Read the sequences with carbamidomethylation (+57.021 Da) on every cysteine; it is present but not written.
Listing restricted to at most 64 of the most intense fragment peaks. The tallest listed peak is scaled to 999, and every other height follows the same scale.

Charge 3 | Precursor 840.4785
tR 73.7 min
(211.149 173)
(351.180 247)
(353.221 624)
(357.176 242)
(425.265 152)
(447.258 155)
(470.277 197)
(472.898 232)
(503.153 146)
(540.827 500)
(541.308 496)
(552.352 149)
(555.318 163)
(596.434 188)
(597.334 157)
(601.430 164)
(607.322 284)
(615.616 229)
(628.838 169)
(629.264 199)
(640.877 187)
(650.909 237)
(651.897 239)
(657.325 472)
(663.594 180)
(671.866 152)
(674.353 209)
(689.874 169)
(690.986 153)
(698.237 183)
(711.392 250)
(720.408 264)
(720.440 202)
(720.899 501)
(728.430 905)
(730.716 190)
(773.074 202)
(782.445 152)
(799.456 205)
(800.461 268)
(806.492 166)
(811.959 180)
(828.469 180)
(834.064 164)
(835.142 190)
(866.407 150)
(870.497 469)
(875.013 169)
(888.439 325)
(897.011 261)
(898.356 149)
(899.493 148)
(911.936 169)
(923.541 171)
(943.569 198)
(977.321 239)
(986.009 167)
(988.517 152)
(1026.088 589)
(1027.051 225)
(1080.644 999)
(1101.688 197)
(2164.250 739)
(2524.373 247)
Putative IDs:
* QDILGFVDKPLAAAPLAAPSIVNAK (high)
Chemical formula: C116H191N29O33
Calculated monoisotopic mass: 2518.4159 Da
Bond coverage: 7 of 24
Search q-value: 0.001
Protein: Uncharacterized protein (CHLRE_06g295450v5, A8IPI7)
Order taken from the database: Q1-I3, L4-F6, V7-D8, K9-A14, P15-L16, P19-K25
Identified fragments:
(211.149 173) [none]
(351.180 247) [none]
(353.221 624) [none]
(357.176 242) [b3]
(425.265 152) [none]
(447.258 155) [none]
(470.277 197) [none]
(472.898 232) [none]
(503.153 146) [none]
(540.827 500) [y11^2]
(541.308 496) [none]
(552.352 149) [none]
(555.318 163) [none]
(596.434 188) [none]
(597.334 157) [none]
(601.430 164) [none]
(607.322 284) [none]
(615.616 229) [none]
(628.838 169) [none]
(629.264 199) [none]
(640.877 187) [none]
(650.909 237) [none]
(651.897 239) [none]
(657.325 472) [b6-NH3]
(663.594 180) [none]
(671.866 152) [none]
(674.353 209) [b6]
(689.874 169) [none]
(690.986 153) [none]
(698.237 183) [none]
(711.392 250) [y7-NH3]
(720.408 264) [b14^2]
(720.440 202) [none]
(720.899 501) [none]
(728.430 905) [y7]
(730.716 190) [none]
(773.074 202) [none]
(782.445 152) [y8-NH3]
(799.456 205) [y8]
(800.461 268) [none]
(806.492 166) [none]
(811.959 180) [none]
(828.469 180) [none]
(834.064 164) [none]
(835.142 190) [none]
(866.407 150) [none]
(870.497 469) [y9]
(875.013 169) [none]
(888.439 325) [b8]
(897.011 261) [none]
(898.356 149) [none]
(899.493 148) [none]
(911.936 169) [none]
(923.541 171) [y19^2]
(943.569 198) [none]
(977.321 239) [none]
(986.009 167) [none]
(988.517 152) [none]
(1026.088 589) [none]
(1027.051 225) [none]
(1080.644 999) [y11]
(1101.688 197) [none]
(2164.250 739) [none]
(2524.373 247) [none]

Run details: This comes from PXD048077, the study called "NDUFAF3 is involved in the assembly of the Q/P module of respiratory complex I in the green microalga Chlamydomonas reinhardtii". The sample is from Chlamydomonas reinhardtii. Purified mitochondria lysed in DDM/Triton buffer; FLAG or Protein G (anti-TYKY) immunoprecipitation; eluates reduced, alkylated, trypsin digested; nanoElute 2 on Aurora C18 column, 70 min gradient, TIMS-TOF Pro 2, DDA. Recorded for this sample: material: purified mitochondria; extract: immunoprecipitation eluate. The digest was prepared with trypsin. Recorded on Q Exactive.